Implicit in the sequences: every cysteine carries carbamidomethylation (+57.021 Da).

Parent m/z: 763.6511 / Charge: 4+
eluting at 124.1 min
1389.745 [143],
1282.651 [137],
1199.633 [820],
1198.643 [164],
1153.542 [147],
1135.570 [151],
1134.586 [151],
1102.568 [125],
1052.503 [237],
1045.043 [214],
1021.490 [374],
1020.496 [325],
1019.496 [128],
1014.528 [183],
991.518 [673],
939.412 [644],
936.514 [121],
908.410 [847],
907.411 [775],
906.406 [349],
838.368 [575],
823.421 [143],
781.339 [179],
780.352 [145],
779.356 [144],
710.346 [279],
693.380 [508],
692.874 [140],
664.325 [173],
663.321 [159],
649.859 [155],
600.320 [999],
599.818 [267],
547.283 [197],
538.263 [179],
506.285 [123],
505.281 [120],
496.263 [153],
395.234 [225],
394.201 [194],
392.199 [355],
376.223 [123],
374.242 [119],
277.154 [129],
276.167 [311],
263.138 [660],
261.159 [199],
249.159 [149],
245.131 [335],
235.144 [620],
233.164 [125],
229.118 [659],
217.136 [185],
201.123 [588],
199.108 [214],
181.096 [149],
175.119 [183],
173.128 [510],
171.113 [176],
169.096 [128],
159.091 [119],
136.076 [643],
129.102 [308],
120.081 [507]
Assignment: VYIYLQRPAGIDPTPTLTLTGQDEFSR (90%)
Molecular formula: C138H215N35O43; Theoretical neutral mass: 3050.5713 Da; Share of listed intensity explained: 30%; Cleavages seen: 11 of 26; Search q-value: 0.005; Protein match: Integrin alpha-5 (Itga5, P11688); Position in protein: 368-394; Taxon: Mus musculus; Residues whose order the peaks leave open: V1-Y2, Y4-R7, P8-D12, P13-L17, Q22-D23, E24-S26
Assignments: 120.081 = F immonium, 136.076 = Y immonium, 175.119 = y_1+, 235.144 = a_2+, 245.131 = b_2-H2O+, 263.138 = b_2+, 376.223 = b_3+, 392.199 = y_3-NH3+, 538.263 = y_4+, 781.339 = y_6+, 823.421 = y_15-NH3++, 838.368 = y_7+, 936.514 = b_7+, 939.412 = y_8+, 1052.503 = y_9+, 1153.542 = y_10+, 1389.745 = b_12+

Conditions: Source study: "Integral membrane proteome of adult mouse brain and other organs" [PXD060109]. The sample material stems from Mus musculus. The sample: genotype: wild type; material: spleen; extract: integral membrane fraction (carbonate-extracted); time: adult. Proteolysis: trypsin.